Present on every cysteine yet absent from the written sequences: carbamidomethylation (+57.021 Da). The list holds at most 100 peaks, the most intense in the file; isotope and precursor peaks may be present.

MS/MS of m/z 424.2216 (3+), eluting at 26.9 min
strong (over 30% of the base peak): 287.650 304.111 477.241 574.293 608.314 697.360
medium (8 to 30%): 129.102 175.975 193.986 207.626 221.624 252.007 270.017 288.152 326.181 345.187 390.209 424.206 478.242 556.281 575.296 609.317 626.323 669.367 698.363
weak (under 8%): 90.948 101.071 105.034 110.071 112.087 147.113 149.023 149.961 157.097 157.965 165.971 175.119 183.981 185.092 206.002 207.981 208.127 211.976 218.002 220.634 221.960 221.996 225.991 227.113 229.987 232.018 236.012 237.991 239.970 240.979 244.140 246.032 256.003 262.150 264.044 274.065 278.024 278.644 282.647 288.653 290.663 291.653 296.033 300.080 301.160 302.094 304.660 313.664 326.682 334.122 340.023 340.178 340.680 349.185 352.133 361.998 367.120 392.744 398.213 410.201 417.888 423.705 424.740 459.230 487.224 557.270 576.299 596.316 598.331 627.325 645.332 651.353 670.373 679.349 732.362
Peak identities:
| m/z | ion |
|---|---|
| 175.119 | y1 |
| 262.150 | y2 |
| 390.209 | y3 |
| 477.241 | y4 |
| 574.293 | y5 |
| 287.650 | y5++ |
| 645.332 | y6 |
| 732.362 | y7 |
| 244.140 | b2 |
| 345.187 | b3 |
| 221.624 | b4++ |
| 626.323 | b6 |
| 313.664 | b6++ |
| 697.360 | b7 |
| 349.185 | b7++ |
| 459.230 | y4-H2O |
| 556.281 | y5-H2O |
| 557.270 | y5-NH3 |
| 278.644 | y5-H2O++ |
| 227.113 | b2-NH3 |
| 608.314 | b6-H2O |
| 304.660 | b6-H2O++ |
| 679.349 | b7-H2O |
| 340.178 | b7-H2O++ |
| 598.331 | a6 |
| 669.367 | a7 |
| 157.097 | internal PS-CO |
| 185.092 | internal PS |
| 101.071 | immonium Q |
| 112.087 | immonium R-NH3 |
| 288.152 | y5++ 13C |
| 288.653 | y5++ 13C2 |
| 340.680 | b7-H2O++ 13C |
| 478.242 | y4 13C |
| 575.296 | y5 13C |
| 576.299 | y5 13C2 |
| 609.317 | b6-H2O 13C |
| 627.325 | b6 13C |
| 670.373 | a7 13C |
| 698.363 | b7 13C |
Proposed peptides:
#1 SRTPPSAPSQSR [0.99]
Mods: none | Theoretical neutral mass: 1269.6426 Da | Mass error: +0.3 ppm | Share of listed intensity explained: 61% | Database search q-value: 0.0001 | Residues whose order the peaks leave open: S1-R2

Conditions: The study's record names Homo sapiens and Mus musculus. Proteins were subjected to digestion with trypsin. Recorded on Q Exactive.